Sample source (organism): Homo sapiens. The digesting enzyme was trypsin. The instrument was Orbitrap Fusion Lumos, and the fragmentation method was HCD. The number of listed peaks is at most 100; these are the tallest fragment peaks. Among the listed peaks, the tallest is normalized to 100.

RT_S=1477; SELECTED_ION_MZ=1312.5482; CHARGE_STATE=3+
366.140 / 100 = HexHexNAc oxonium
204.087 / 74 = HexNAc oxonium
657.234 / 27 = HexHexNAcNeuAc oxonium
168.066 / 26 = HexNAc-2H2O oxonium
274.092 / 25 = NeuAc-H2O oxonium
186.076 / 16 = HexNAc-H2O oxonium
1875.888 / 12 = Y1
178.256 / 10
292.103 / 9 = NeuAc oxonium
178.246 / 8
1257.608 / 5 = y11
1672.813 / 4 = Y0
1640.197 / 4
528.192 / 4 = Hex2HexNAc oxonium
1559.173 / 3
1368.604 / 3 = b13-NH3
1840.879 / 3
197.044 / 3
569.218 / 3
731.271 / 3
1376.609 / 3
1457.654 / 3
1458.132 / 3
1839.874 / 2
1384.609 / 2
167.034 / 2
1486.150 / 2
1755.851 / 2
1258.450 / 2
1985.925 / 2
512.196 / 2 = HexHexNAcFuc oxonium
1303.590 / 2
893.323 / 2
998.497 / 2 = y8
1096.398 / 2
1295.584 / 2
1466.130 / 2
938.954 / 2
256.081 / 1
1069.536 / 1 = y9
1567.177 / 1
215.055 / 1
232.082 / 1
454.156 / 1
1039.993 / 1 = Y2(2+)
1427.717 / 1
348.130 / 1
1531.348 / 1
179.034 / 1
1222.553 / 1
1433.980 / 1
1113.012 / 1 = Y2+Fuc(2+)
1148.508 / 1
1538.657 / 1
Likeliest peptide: N(+2262.81)TSISTAYMELSSLR (90%)
PTMs: an N-glycan of composition HexNAc5Hex5Fuc1NeuAc1 on N1; Calculated mass: 3934.6281 Da; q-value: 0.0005; Protein's organism: Homo sapiens; Precursor neutral mass: 3934.623 Da